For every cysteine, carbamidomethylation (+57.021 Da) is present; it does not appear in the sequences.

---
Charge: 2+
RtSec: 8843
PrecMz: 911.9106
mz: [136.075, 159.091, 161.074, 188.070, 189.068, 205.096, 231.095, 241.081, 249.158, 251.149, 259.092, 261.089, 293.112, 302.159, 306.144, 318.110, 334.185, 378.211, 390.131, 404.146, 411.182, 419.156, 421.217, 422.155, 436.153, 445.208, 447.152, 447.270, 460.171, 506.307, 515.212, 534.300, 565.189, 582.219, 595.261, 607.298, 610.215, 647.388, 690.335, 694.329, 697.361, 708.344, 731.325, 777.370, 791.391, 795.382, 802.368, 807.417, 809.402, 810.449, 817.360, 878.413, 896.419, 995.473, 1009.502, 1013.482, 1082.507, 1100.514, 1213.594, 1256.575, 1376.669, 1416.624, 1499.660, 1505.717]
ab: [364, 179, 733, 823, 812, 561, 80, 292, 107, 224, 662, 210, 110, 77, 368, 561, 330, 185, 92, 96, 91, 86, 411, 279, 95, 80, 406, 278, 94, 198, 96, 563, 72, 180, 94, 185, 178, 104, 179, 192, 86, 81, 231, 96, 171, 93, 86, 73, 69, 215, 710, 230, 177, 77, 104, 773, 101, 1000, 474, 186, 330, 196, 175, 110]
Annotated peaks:
Y immonium 136.075
W immonium 159.091
a2 161.074
b2 189.068
y1 205.096
EE-CO internal 231.095
EE-H2O internal 241.081
HL internal 251.149
EE internal 259.092
ME internal 261.089
EY internal 293.112
y2 306.144
b3 318.110
PVH internal 334.185
MEE internal 390.131
EEY-H2O internal 404.146
HLC internal 411.182
a4 419.156
SPVH internal 421.217
EEY internal 422.155
b4 447.152
PVHL internal 447.270
a5 582.219
y10++ 607.298
b5 610.215
PVHLCT internal 708.344
y6 817.360
y8-H2O 995.473
y8 1013.482
y9-H2O 1082.507
y9 1100.514
y10 1213.594
y11 1376.669
b12 1416.624
b13-H2O 1499.660
Peptide call: GMEEYLSPVHLCTTW
Estimated probability: 99%
Mods: only the fixed ones
Explained intensity: 71%
Bonds covered: 10 of 14
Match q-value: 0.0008
Neutral mass: 1821.807 Da
Cleavage: one end was not made by the enzyme

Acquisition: Protease for the digest: trypsin. Acquisition was done on Q Exactive Plus.